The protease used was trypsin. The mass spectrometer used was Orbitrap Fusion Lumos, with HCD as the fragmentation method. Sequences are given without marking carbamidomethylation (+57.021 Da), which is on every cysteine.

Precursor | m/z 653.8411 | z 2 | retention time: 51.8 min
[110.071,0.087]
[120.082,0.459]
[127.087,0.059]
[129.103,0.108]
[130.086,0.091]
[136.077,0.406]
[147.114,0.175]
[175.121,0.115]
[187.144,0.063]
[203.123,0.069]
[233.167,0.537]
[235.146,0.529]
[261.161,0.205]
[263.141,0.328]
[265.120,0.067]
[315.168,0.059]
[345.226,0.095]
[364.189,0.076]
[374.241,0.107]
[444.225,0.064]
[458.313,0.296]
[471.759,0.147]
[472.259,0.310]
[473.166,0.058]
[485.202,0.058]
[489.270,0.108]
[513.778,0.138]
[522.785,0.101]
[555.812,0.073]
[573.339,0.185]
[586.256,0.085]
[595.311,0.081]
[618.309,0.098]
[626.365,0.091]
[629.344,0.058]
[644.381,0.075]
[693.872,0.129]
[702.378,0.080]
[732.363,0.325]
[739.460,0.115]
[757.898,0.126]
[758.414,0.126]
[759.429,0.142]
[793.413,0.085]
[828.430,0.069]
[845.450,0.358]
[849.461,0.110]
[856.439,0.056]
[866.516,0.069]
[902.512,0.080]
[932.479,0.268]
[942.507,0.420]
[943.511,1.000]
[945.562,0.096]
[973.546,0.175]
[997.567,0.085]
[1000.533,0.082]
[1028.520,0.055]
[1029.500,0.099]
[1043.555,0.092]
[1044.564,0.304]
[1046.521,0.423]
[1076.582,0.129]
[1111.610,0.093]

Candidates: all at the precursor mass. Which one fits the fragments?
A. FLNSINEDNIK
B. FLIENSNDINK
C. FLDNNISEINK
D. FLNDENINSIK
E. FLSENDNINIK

A, which is FLNSINEDNIK. The number of matched b and y ions is 9 for A, 5 for B, 4 for C, 4 for D and 4 for E.

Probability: 0.99
Peak annotations: imm(F) (120.082) | y1-H2O (129.103) | y1-NH3 (130.086) | y1 (147.114) | a2 (233.167) | b2 (261.161) | int LNS (315.168) | y3 (374.241) | b4-H2O (444.225) | int NEDN (473.166) | y4 (489.270) | y5 (618.309) | y6 (732.363) | y7-NH3 (828.430) | y7 (845.450) | y8 (932.479) | y9-H2O (1028.520) | y9-NH3 (1029.500) | y9 (1046.521)
Apparently also in the isolation window: VYTPSNADIGLR, charge 2, m/z 653.35; its peaks: y1 (175.121) | b2 (263.141) | y3 (345.226) | b3 (364.189) | y4 (458.313) | y5 (573.339) | y6 (644.381) | y9 (942.507) | y10 (1043.555)